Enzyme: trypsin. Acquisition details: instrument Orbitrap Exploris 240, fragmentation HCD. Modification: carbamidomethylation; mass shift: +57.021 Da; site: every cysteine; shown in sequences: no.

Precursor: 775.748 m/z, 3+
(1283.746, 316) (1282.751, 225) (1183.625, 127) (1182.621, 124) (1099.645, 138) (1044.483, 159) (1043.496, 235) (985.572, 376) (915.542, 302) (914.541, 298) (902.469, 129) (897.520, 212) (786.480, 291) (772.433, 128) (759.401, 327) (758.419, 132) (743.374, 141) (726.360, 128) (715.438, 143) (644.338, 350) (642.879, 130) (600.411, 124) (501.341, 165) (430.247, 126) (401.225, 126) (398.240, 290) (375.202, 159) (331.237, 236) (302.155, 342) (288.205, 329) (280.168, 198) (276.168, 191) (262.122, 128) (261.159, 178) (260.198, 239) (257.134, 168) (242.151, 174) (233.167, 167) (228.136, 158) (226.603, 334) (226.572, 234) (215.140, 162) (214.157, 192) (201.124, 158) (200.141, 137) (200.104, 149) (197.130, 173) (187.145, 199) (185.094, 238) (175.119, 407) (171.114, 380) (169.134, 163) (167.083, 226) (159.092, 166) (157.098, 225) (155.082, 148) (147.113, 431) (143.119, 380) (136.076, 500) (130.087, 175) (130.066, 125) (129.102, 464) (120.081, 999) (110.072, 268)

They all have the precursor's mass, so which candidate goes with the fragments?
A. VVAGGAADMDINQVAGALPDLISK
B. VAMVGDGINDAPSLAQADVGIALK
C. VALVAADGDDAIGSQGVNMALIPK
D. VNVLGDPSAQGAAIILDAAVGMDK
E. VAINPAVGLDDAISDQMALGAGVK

B, namely VAMVGDGINDAPSLAQADVGIALK. Matched b and y fragment ions: 1 for A, 15 for B, 2 for C, 1 for D and 3 for E.

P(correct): 99%
What each peak is: 147.113 (y1); 260.198 (y2); 331.237 (y3); 501.341 (y5); 600.411 (y6); 715.438 (y7); 786.480 (y8); 914.541 (y9); 985.572 (y10); 1282.751 (y13); 171.114 (b2); 302.155 (b3); 401.225 (b4); 743.374 (b8); 1043.496 (b11); 129.102 (y1-H2O); 130.087 (y1-NH3); 897.520 (y9-NH3); 143.119 (a2); 242.151 (int GIA); 915.542 (y9 13C); 1283.746 (y13 13C)